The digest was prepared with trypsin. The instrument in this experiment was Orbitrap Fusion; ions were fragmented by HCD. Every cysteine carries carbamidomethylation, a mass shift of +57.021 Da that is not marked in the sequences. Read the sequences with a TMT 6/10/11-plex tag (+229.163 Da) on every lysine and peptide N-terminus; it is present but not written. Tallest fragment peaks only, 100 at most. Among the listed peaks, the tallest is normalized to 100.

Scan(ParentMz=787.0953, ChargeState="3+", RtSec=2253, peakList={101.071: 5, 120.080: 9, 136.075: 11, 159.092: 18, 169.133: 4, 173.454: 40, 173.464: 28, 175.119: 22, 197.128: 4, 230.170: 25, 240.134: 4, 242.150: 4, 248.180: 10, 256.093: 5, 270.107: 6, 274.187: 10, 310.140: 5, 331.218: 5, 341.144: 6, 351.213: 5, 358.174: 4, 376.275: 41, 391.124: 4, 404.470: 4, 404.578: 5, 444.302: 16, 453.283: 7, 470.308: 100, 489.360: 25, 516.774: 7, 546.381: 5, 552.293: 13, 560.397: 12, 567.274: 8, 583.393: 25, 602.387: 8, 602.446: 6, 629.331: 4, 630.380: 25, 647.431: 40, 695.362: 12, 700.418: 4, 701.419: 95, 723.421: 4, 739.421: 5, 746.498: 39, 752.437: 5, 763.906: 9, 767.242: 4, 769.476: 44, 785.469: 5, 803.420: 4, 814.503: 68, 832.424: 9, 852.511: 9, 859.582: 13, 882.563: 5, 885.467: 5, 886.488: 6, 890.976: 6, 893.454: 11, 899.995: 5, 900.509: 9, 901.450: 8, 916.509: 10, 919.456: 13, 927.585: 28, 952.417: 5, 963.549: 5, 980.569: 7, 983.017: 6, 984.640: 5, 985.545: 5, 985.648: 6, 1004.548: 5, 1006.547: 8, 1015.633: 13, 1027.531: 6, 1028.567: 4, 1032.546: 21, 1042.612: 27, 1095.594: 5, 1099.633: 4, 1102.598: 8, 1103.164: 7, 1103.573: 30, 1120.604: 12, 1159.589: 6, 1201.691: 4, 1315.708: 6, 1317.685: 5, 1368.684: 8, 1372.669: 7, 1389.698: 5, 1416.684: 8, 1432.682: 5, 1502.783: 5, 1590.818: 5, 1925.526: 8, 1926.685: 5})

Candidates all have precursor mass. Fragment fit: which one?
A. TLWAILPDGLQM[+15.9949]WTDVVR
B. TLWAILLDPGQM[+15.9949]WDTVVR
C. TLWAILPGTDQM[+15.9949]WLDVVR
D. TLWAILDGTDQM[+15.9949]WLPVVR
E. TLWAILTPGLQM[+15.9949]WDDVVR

Choice D (TLWAILDGTDQM[+15.9949]WLPVVR). How many b and y ions does each candidate match? 9 for A, 9 for B, 9 for C, 18 for D and 9 for E.

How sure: 0.99
Explained peaks: 470.308 y(4); 701.419 b(4); 814.503 b(5); 769.476 y(6); 927.585 b(6); 1042.612 b(7); 630.380 b(3); 230.170 whole tag; 583.393 y(5); 175.119 y(1); 159.092 immonium W; 444.302 b(2); 274.187 y(2); 916.509 y(7); 852.511 y(7)-64; 1368.684 y(12)-64; 602.387 a(3); 980.569 y(8)-64; 453.283 y(4)-17; 1315.708 b(10); 1027.531 y(8)-17; 1159.589 y(9); 752.437 y(6)-17; 1432.682 y(12); 101.071 immonium Q; 1590.818 b(12); 1095.594 y(9)-64; 331.218 b(1); 169.133 internal-PV-28; 1099.633 b(8); 197.128 internal-PV